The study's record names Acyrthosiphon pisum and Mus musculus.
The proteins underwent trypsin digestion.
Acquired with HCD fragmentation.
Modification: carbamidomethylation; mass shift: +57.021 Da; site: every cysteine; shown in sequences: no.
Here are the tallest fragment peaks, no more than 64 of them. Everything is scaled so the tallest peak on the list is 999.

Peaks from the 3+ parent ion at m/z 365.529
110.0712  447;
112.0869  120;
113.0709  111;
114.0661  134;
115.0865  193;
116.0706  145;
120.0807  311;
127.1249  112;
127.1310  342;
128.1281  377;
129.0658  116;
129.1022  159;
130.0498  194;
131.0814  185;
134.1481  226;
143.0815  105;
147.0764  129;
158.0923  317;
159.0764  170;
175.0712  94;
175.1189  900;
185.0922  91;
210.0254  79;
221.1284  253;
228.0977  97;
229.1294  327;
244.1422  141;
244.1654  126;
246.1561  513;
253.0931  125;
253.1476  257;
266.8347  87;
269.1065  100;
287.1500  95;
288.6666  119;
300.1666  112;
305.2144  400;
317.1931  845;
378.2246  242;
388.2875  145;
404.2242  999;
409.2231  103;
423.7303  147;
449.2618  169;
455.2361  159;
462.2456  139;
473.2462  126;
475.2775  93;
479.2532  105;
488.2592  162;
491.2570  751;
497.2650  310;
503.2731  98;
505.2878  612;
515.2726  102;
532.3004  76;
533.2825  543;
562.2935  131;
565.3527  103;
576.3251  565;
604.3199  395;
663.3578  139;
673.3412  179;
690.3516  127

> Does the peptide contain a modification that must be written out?
None.

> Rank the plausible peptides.
TFRGAASSAAR
Match confidence: secure, 99%

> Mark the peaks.
- y4, 404.2242
- y1, 175.1189
- y3, 317.1931
- y5, 491.2570
- a5, 505.2878
- a6, 576.3251
- b5, 533.2825
- y2, 246.1561
- b6, 604.3199
- y2-NH3, 229.1294
- y1-NH3, 158.0923
- immonium F, 120.0807
- y10++, 497.2650
- a2, 221.1284
- int(AA-CO), 115.0865
- int(AS-CO), 131.0814
- b7-H2O, 673.3412
- int(AS), 159.0764
- y10-H2O++, 488.2592
- y9++, 423.7303
- b4, 462.2456
- y6, 562.2935
- int(SS-CO), 147.0764
- y8, 690.3516
- y5-H2O, 473.2462
- immonium R-NH3, 112.0869
- int(GA), 129.0658
- y3-NH3, 300.1666
- int(AA), 143.0815
- b5-H2O, 515.2726
- int(SS), 175.0712

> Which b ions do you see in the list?
b4, b5 and b6.

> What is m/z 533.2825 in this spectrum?
m/z 533.2825 is identified as b5, representing the first 5 residues (TFRGA), charge 1+.